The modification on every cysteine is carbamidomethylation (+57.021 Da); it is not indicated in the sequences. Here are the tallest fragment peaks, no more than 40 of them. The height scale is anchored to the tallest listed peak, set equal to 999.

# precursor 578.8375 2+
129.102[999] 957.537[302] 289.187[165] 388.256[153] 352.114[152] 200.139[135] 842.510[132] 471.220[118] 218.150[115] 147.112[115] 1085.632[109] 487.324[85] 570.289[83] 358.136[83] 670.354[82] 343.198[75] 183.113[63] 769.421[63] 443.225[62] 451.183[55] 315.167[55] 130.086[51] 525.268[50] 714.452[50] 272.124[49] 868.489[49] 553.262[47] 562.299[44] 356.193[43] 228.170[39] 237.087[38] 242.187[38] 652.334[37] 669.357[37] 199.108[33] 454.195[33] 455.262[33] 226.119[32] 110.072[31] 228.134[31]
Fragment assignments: y1 (147.112) | y2 (218.150) | y3 (289.187) | y4 (388.256) | y5 (487.324) | y7 (714.452) | y9 (842.510) | y10 (957.537) | y11 (1085.632) | b2 (200.139) | b3 (315.167) | b5 (443.225) | b7 (670.354) | b8 (769.421) | b9 (868.489) | y1-H2O (129.102) | y1-NH3 (130.086) | b2-NH3 (183.113) | int. NI (228.134) | int. GANI (356.193) | int. DGAN (358.136)
ID: AKDGANIVVAAK
ID confidence: 99%
Not ruled out: none
PTMs: none
Molecular formula: C50H89N15O16
Calculated mass: 1155.6612 Da
Precursor error: -0.6 ppm
Share of listed intensity explained: 74%
Bond coverage: 9 of 11
Observed mass: 1155.660 Da
Cleavage: one end was not made by the enzyme

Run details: The sample originates from Caenorhabditis elegans. The sample: strain: syp-4::ha(ie29); gfp::cosa-1(meIs8); genotype: HA-tagged SYP-4, GFP-tagged COSA-1; material: meiotic nuclei from germline; time: young adult (48 hours after L1); medium: peptone-enriched nematode growth medium with E. coli OP50; treatment: bait: anti-HA antibody (SYP-4::HA); extract: anti-HA immunoprecipitation, in-gel digestion. Digestion enzyme: chymotrypsin.